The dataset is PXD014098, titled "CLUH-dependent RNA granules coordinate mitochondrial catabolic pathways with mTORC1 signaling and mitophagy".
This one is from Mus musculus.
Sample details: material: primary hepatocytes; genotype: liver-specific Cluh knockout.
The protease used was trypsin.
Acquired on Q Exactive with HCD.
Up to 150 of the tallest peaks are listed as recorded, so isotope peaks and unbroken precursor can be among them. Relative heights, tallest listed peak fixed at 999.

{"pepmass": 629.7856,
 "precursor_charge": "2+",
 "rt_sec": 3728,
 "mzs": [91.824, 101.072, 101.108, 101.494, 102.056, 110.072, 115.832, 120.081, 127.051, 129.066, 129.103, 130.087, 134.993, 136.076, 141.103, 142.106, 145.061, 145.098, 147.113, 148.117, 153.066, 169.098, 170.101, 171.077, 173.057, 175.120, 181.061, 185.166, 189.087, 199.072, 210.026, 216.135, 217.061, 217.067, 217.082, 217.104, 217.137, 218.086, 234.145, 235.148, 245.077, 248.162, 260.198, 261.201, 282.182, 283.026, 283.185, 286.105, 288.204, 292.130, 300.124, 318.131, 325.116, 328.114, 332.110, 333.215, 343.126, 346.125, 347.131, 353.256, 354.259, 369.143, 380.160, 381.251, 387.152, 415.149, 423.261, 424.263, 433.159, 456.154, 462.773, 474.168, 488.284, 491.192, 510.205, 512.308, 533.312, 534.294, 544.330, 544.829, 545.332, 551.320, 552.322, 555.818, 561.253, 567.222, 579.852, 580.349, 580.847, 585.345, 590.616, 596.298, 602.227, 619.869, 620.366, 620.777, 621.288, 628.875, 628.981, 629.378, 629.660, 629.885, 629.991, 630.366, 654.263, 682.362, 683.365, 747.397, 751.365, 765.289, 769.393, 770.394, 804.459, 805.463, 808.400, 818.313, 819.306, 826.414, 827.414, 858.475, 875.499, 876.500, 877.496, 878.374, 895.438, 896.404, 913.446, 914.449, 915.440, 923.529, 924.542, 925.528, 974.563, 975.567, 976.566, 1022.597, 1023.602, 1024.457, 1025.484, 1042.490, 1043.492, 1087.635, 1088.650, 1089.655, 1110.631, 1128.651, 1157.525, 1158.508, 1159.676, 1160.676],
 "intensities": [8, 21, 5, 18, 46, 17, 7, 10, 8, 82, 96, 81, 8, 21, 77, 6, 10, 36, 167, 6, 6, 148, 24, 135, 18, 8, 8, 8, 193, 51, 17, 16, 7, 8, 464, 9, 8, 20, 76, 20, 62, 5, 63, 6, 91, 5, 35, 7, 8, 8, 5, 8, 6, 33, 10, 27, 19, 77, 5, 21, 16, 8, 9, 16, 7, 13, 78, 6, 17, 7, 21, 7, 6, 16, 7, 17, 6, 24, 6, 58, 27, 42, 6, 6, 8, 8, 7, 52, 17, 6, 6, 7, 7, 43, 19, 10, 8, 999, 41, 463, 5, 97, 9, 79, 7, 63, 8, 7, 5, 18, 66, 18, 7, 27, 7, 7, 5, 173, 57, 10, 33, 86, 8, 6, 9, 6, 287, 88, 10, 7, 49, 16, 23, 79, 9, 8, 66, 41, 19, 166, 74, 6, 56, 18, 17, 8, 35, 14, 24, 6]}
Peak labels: imm(Q) at 101.07, imm(K) at 101.11, imm(E) at 102.06, int SG-18 at 127.05, y1-18 at 129.10, y1-17 at 130.09, imm(Y) at 136.08, int SG at 145.06, y1 at 147.11, y1 M+1 at 148.12, a2 at 189.09, b2-18 at 199.07, b2 at 217.08, b2 M+1 at 218.09, int DE at 245.08, y2 at 260.20, y2 M+1 at 261.20, int QY at 292.13, a3 at 318.13, b3-18 at 328.11, int DES at 332.11, b3 at 346.13, b3 M+1 at 347.13, b4-18 at 415.15, y3 at 423.26, y3 M+1 at 424.26, b4 at 433.16, int SMQY at 510.21, y4-18 at 533.31, y4-17 at 534.29, y4 at 551.32, y4 M+1 at 552.32, precursor-18^2+ at 620.78, y5 at 682.36, y5 M+1 at 683.37, y6 at 769.39, y6 M+1 at 770.39, y7-18 at 808.40, y7 at 826.41, y7 M+1 at 827.41, y8-18 at 895.44, y8 at 913.45, y8 M+1 at 914.45, y9 at 1042.49, y9 M+1 at 1043.49, y10 at 1157.53
Candidates:
1) TDESGSMQYLK	99%
Modified residues: none | Theoretical neutral mass: 1257.5547 Da | Precursor mass error: +1.5 ppm | Matched intensity: 42% | Protein: Melanoma inhibitory activity protein 2 (Mia2, Q91ZV0)